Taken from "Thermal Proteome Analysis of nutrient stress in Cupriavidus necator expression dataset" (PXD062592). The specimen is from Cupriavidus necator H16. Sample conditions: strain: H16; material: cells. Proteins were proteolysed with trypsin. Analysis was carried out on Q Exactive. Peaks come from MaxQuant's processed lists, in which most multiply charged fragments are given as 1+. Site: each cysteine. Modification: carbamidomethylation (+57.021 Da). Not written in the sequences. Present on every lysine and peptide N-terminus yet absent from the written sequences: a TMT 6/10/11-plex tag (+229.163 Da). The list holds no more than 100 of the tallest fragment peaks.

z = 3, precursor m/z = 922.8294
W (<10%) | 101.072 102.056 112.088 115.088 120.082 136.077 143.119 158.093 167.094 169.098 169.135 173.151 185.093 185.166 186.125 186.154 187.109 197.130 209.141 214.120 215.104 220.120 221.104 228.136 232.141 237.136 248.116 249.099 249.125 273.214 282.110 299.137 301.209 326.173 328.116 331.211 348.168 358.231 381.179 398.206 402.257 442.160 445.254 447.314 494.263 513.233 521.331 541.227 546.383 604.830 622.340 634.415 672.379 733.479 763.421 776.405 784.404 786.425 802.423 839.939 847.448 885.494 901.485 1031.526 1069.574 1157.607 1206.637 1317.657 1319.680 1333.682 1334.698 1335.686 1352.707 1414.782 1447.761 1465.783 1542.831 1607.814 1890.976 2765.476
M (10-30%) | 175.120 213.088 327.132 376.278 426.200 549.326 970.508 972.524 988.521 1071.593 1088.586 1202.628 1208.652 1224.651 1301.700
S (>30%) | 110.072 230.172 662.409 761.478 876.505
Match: ATFIVDPDNVIQH[Oxidation]VSVNNLNVGR
Match probability: 0.70
Assignments:
* 101.072 = imm Q
* 110.072 = imm H
* 112.088 = imm R-NH3
* 120.082 = imm F
* 158.093 = y1-NH3+
* 169.098 = VS-H2O internal
* 175.120 = y1+
* 185.093 = DP-CO internal
* 186.125 = NV-CO internal
* 187.109 = VS internal
* 213.088 = DP internal
* 214.120 = NV internal
* 215.104 = VD internal
* 228.136 = NL internal
* 230.172 = intact tag
* 232.141 = y2+
* 249.125 = TF internal
* 273.214 = a1+
* 301.209 = b1+
* 327.132 = PDN internal
* 328.116 = DPD internal
* 331.211 = y3+
* 402.257 = b2+
* 426.200 = PDNV internal
* 442.160 = DPDN internal
* 445.254 = y4+
* 521.331 = a3+
* 549.326 = b3+
* 634.415 = a4+
* 662.409 = b4+
* 672.379 = y6+
* 733.479 = a5+
* 761.478 = b5+
* 786.425 = y7+
* 876.505 = b6+
* 885.494 = y8+
* 972.524 = y9+
* 1071.593 = y10+
* 1088.586 = b8+
* 1202.628 = b9+
* 1206.637 = y11-H2O+
* 1224.651 = y11+
* 1301.700 = b10+
* 1334.698 = y12-H2O+
* 1335.686 = y12-NH3+
* 1352.707 = y12+
* 1414.782 = b11+
* 1465.783 = y13+
* 1542.831 = b12+
* 1890.976 = y17+